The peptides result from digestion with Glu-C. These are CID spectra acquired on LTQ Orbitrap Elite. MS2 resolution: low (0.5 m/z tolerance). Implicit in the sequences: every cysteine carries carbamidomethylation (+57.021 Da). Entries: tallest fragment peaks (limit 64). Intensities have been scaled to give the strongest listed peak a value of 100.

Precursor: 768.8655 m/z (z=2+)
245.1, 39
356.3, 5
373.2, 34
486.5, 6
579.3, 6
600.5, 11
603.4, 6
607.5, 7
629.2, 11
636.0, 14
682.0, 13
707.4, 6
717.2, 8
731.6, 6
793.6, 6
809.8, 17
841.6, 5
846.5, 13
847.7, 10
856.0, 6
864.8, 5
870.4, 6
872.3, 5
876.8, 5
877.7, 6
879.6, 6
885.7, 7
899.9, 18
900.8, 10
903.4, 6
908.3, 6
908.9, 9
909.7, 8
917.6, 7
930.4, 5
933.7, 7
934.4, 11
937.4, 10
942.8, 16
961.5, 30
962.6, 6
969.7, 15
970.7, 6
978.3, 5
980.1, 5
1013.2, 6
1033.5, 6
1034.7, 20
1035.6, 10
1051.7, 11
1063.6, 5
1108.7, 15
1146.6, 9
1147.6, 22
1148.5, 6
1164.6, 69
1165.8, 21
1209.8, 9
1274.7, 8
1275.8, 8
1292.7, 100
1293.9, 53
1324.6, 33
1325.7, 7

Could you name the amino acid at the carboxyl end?
Glutamate, E.

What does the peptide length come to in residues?
Number of residues: 13.

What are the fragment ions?
y(2) (245.1); y(3)-NH3 (356.3); y(3) (373.2); y(4) (486.5); y(5) (600.5); y(6) (731.6); y(7) (846.5); b(8) (937.4); y(8) (961.5); y(8) isotope (962.6); b(9)-H2O (1033.5); b(9) (1051.7); y(9) (1108.7); b(10)-H2O (1146.6); b(10)-NH3 (1147.6); b(10)-NH3 isotope (1148.5); b(10) (1164.6); b(10) isotope (1165.8); y(10) (1209.8); b(11)-H2O (1274.7); b(11)-NH3 (1275.8); b(11) (1292.7); b(11) isotope (1293.9); y(11) (1324.6); y(11) isotope (1325.7)

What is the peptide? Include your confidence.
1. VIDTFDDMNLKPE, probability 99%